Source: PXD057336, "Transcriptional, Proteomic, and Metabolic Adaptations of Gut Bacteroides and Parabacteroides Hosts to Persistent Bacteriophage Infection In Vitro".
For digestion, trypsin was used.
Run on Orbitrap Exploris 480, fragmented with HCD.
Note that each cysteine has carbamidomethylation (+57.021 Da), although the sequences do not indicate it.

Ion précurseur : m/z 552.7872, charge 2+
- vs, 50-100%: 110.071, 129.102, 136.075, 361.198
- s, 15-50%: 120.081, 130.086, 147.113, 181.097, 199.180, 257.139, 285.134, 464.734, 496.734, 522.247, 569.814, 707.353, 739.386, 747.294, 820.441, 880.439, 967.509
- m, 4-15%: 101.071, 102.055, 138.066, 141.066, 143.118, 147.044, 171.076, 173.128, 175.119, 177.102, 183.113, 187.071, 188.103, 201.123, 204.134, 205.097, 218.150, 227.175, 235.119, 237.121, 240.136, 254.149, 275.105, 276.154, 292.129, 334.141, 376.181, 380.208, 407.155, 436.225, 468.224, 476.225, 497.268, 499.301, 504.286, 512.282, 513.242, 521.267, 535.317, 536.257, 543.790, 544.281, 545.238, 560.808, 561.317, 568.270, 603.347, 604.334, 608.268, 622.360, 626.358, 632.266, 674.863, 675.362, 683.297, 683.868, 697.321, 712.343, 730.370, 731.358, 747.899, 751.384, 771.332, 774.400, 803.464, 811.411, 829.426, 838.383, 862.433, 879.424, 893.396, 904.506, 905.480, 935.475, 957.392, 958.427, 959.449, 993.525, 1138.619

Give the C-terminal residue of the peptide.
Lysine, i.e. K.

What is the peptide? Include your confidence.
* HFLGSTSVEK	0.99

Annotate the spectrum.
Imm-E (102.055) | Imm-H (110.071) | Imm-F (120.081) | y_1-H2O (129.102) | y_1-NH3 (130.086) | y_1 (147.113) | a_2 (257.139) | y_2 (276.154) | b_2 (285.134) | b_3-H2O (380.208) | y_7 (707.353) | b_7-H2O (712.343) | b_8-H2O (811.411) | y_8 (820.441) | b_8 (829.426) | y_9 (967.509)

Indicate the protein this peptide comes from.
6-bladed beta-propeller (BILFYP9_01503, A0A6N2TDU9, Bacteroides intestinalis), residues 290 to 299 (not unique: other genes encoding it, 5).